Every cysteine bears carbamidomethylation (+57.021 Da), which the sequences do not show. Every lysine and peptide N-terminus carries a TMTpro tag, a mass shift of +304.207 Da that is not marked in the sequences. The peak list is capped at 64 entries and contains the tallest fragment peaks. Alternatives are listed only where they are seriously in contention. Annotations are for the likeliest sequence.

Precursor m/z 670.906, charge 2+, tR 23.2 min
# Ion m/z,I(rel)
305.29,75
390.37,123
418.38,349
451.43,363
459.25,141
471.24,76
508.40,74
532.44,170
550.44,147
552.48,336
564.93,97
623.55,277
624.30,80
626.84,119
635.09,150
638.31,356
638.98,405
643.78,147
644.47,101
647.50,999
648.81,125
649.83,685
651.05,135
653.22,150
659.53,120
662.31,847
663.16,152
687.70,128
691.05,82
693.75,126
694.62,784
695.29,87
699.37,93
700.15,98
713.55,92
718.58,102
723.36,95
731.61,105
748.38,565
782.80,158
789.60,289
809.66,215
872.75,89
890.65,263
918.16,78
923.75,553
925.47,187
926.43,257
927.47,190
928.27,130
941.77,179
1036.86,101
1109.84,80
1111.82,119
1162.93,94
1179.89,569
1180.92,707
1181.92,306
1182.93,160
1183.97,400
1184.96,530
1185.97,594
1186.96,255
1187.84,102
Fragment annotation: 390.37: a1+, 418.38: b1+, 451.43: y1+, 532.44: b2+, 552.48: y2+, 623.55: y3+, 647.50: b3+, 662.31: precursor-H2O++, 694.62: y4+, 718.58: b4+, 789.60: b5+, 809.66: y5+, 890.65: b6+, 923.75: y6+
Match: LNDAATK
Posterior probability: 99%
Modifications: only the fixed ones; Chemical formula: C46[13C]14H103N11[15N]4O18; Explained intensity: 36%; Bonds covered: 6 of 6; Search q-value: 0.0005; Protein: Centrosomal protein of 97 kDa (CEP97, Q8IW35); Order taken from the database: none

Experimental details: Material from Homo sapiens was analysed. The study maps protein targets of stereochemically defined, alkyne-tagged tryptoline acrylamide electrophiles (stereoprobes) in human cancer cells. It combines protein-directed and cysteine-directed activity-based protein profiling of compound-treated cells. Each run appears to combine several compound treatments in one multiplexed sample. Sample details: strain: Ramos; material: cells. Protease: trypsin. Acquired with CID fragmentation. Fragment m/z values are accurate only to about 0.5.